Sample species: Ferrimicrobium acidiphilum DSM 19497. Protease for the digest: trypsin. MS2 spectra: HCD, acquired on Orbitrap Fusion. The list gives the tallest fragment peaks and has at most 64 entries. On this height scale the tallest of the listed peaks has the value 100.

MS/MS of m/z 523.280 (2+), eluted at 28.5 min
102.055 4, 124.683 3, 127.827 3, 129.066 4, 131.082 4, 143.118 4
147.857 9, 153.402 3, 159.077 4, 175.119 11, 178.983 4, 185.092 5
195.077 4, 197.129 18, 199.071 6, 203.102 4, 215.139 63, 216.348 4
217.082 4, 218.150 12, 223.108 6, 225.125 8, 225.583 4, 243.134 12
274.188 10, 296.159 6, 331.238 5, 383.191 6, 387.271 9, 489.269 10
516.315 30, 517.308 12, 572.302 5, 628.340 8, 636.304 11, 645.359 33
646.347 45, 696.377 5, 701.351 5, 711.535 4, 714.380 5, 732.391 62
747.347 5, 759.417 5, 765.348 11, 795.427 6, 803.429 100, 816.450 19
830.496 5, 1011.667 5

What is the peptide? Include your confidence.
{"EIASQ[Deamidated]ELVR": 0.98}

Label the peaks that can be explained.
mz,ion
102.055,a1
131.082,internal AS-CO
159.077,internal AS
175.119,y1
199.071,internal SQ[Deamidated]-H2O
215.139,a2
217.082,internal SQ[Deamidated]
225.125,b2-H2O
243.134,b2
274.188,y2
296.159,b3-H2O
383.191,b4-H2O
387.271,y3
516.315,y4
645.359,y5
714.380,y6-H2O
732.391,y6
803.429,y7